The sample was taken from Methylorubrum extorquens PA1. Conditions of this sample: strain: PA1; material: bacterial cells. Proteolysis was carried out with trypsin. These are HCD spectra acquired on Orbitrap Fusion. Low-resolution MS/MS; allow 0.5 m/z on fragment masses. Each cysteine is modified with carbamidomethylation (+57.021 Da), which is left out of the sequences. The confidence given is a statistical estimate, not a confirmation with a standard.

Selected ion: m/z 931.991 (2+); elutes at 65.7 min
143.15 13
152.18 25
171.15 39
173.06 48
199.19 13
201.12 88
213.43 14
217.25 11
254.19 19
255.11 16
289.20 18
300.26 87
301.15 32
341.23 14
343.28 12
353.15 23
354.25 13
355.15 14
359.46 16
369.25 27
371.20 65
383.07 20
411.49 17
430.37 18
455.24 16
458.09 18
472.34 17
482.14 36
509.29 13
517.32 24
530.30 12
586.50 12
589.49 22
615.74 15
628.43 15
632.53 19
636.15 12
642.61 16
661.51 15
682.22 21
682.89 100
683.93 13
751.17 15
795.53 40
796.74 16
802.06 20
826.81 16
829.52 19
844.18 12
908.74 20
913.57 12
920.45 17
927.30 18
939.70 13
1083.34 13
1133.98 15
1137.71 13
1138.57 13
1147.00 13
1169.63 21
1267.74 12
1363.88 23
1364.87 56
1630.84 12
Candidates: {"SIVAEPEAGTIYDGTIVK": "99%"}
Calculated mass: 1861.9673 Da
From protein: Polyribonucleotide nucleotidyltransferase (pnp, A9W8P8)
Precursor neutral mass: 1861.967 Da
Marked peaks:
143.15 13 none
152.18 25 none
171.15 39 none
173.06 48 a2
199.19 13 none
201.12 88 b2
213.43 14 none
217.25 11 none
254.19 19 none
255.11 16 none
289.20 18 none
300.26 87 b3
301.15 32 none
341.23 14 y3-H2O
343.28 12 a4
353.15 23 b4-H2O
354.25 13 none
355.15 14 none
359.46 16 y3
369.25 27 none
371.20 65 b4
383.07 20 none
411.49 17 none
430.37 18 none
455.24 16 none
458.09 18 none
472.34 17 a5
482.14 36 b5-H2O
509.29 13 none
517.32 24 y5
530.30 12 none
586.50 12 none
589.49 22 none
615.74 15 none
628.43 15 none
632.53 19 y6
636.15 12 none
642.61 16 none
661.51 15 none
682.22 21 none
682.89 100 none
683.93 13 none
751.17 15 none
795.53 40 y7
796.74 16 none
802.06 20 none
826.81 16 none
829.52 19 none
844.18 12 none
908.74 20 y8
913.57 12 none
920.45 17 none
927.30 18 none
939.70 13 none
1083.34 13 none
1133.98 15 none
1137.71 13 y11
1138.57 13 none
1147.00 13 none
1169.63 21 none
1267.74 12 none
1363.88 23 y13
1364.87 56 none
1630.84 12 none